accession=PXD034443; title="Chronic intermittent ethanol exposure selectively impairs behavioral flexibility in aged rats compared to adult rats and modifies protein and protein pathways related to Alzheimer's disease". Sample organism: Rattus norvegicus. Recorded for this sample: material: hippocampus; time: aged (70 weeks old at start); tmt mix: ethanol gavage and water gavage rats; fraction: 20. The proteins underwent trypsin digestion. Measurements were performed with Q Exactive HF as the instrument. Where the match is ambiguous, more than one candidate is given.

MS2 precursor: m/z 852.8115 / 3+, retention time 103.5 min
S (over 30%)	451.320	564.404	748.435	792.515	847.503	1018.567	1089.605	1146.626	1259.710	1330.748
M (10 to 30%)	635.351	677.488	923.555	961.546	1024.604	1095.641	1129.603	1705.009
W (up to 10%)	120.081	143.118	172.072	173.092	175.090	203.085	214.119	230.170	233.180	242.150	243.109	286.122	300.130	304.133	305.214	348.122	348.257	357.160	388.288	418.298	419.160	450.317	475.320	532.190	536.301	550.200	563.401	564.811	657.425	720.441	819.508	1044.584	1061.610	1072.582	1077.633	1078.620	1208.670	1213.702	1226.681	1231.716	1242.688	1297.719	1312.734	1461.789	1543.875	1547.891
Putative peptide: [TMTpro]-IGC[Carbamidomethyl]LVNGAGLAMATMDIIK[TMTpro] 99%
PTMs: a TMTpro tag on the N-terminus, carbamidomethylation on C3 and a TMTpro tag on K19; Elemental formula: C99[13C]14H196N24[15N]4O31S3; Theoretical neutral mass: 2555.4135 Da; Precursor mass error: -0.3 ppm; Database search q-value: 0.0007; From protein: Succinate--CoA ligase [ADP-forming] subunit beta, mitochondrial (Sucla2, A0A8I6A1U8); Protein positions: 306-324; Organism: Rattus norvegicus; Cleavage: one end was not made by the enzyme; Order not shown by the fragments: none
Peak annotations: 172.072 -> internal-NG; 173.092 -> internal-AT; 175.090 -> internal-AM-CO; 203.085 -> internal-AM; 214.119 -> internal-VN; 242.150 -> internal-AGL; 243.109 -> internal-NGA; 286.122 -> internal-MAT-H2O; 300.130 -> internal-NGAG; 304.133 -> internal-MAT; 305.214 -> cleaved tag; 348.122 -> internal-TMD; 418.298 -> b1; 419.160 -> internal-ATMD; 451.320 -> y1; 475.320 -> b2; 564.404 -> y2; 635.351 -> b3; 677.488 -> y3; 720.441 -> a4; 748.435 -> b4; 792.515 -> y4; 819.508 -> a5; 847.503 -> b5; 923.555 -> y5; 961.546 -> b6; 1018.567 -> b7; 1024.604 -> y6; 1061.610 -> a8; 1072.582 -> b8-NH3; 1077.633 -> y7-H2O; 1078.620 -> y7-NH3; 1089.605 -> b8; 1095.641 -> y7; 1129.603 -> b9-NH3; 1146.626 -> b9; 1208.670 -> y8-H2O; 1226.681 -> y8; 1231.716 -> a10; 1242.688 -> b10-NH3; 1259.710 -> b10; 1297.719 -> y9; 1312.734 -> b11-H2O; 1330.748 -> b11; 1461.789 -> b12